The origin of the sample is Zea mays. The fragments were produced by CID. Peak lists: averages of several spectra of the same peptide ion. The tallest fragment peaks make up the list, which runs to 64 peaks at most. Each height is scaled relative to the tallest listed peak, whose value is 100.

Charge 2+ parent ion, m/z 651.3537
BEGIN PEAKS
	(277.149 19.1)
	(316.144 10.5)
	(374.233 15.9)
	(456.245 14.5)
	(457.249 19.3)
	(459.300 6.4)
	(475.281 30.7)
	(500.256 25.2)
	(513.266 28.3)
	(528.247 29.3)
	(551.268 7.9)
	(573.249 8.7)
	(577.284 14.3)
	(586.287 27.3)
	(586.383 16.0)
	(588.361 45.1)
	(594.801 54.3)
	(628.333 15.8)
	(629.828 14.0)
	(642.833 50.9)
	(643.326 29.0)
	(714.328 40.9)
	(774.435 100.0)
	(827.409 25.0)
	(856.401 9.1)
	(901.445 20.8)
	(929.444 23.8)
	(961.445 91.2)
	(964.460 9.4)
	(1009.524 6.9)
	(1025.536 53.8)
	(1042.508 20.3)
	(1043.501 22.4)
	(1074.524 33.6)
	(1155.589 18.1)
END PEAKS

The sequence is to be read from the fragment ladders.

The neutral mass calculated from the precursor m/z 651.3537 and charge 2+ is 1300.693 Da.

Starting from water plus a proton (19.018), the y series reads from the C-terminus:
y? 374.233: +355.215 = a gap, not read here
y? 475.281: +101.048 = T
y? 588.361: +113.080 = L/I
y? 774.435: +186.074 = W
y? 1025.536: +251.101 = a gap that could be H + N
The last y ion falls 276.16 short of MH+, which corresponds to a gap that could be L/I + Y

Start at 1.007 (a proton) and follow the b series from the N-terminus:
b2 277.149: +276.142 = a gap that could be L/I + Y
b4 528.247: +251.098 = a gap that could be H + N
b5 714.328: +186.081 = W
b6 827.409: +113.081 = L/I
b8 1042.508: +215.099 = a gap that could be N + T, or Q + S
b9 1155.589: +113.081 = L/I
From the last b ion to the whole peptide (MH+ - H2O): 128.10 = K

The complement of y 374.233 lies 114.03 from b 1042.508: N

Putting the steps together: (276.142 Da)(251.098 Da)WLTNLK. This is not a full sequence. Mass does not tell L from I, so L stands for either.

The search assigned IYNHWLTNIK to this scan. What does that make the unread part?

276.142 Da is IY, whose residues add up to 276.147.
251.098 Da is NH, whose residues add up to 251.102.
Peptide mass: 1300.693 Da (calculated).

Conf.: 99%
Identified fragments: y6 774.435; y9++ 594.801; y8 1025.536; parent-NH3++ 642.833; y5 588.361; b5 714.328; y4 475.281; b4 528.247; parent-NH3++ isotope 643.326; y8++ 513.266; y9-NH3++ 586.287; a4 500.256; b6 827.409; b8 isotope 1043.501; b8 1042.508; b2 277.149; b9 1155.589; y3 374.233; y7++ 456.245; internal-NHWL 551.268